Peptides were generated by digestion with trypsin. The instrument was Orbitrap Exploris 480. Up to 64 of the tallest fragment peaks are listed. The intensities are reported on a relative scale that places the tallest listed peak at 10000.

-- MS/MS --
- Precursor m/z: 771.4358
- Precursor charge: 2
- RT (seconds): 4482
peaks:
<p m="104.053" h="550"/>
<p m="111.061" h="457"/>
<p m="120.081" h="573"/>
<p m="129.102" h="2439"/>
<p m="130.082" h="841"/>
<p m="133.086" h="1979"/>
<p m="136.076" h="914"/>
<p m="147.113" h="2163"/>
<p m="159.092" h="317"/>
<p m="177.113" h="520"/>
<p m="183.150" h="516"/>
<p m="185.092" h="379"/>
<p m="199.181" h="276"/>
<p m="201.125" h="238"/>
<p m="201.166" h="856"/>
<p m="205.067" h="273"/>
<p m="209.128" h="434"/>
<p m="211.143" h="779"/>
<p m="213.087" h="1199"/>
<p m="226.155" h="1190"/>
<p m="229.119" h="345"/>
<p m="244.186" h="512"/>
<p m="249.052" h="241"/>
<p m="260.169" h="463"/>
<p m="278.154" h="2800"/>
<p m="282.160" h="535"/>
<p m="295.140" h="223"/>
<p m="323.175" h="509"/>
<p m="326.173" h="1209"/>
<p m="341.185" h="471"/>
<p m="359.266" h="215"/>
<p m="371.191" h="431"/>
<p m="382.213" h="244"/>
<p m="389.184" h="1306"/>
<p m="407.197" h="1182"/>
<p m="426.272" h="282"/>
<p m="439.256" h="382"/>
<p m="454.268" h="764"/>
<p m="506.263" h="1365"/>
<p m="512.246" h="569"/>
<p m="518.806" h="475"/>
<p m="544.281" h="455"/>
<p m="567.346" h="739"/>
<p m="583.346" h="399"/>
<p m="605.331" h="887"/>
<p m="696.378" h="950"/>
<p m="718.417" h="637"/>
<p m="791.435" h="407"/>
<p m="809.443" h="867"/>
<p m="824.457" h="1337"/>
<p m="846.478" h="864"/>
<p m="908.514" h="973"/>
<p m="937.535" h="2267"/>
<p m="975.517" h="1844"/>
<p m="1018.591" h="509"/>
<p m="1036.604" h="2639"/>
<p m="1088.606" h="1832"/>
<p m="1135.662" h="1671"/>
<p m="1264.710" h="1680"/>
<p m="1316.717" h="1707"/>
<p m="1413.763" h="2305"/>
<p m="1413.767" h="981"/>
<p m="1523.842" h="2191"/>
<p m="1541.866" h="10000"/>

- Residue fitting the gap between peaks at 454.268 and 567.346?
  The two peaks differ by 113.078; this matches leucine or isoleucine (L/I), residue mass 113.084.

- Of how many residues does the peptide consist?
  It has 13 residues.

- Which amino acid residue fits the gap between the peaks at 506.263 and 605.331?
  It works out to 99.068, which fits valine (V) (residue mass 99.068).

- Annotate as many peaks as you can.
  Imm-M	104.053
y1-H2O	129.102
y1	147.113
int PD-CO	185.092
int DI-CO	201.125
b2-NH3	209.128
int PD	213.087
b2	226.155
int DI	229.119
y2	278.154
b3-H2O	323.175
int PDI	326.173
b3	341.185
int LEQ	371.191
y3-H2O	389.184
y3	407.197
a4	426.272
int PDIL	439.256
b4	454.268
y4	506.263
b9++	518.806
b5	567.346
y5	605.331
y6	718.417
b7	824.457
y7	846.478
b8	937.535
y8	975.517
b9-H2O	1018.591
b9	1036.604
y9	1088.606
b10	1135.662
b11	1264.710
y11	1316.717
y12	1413.767
precursor	1541.866

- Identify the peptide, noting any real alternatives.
  KPDILEQLVVEMK (99%)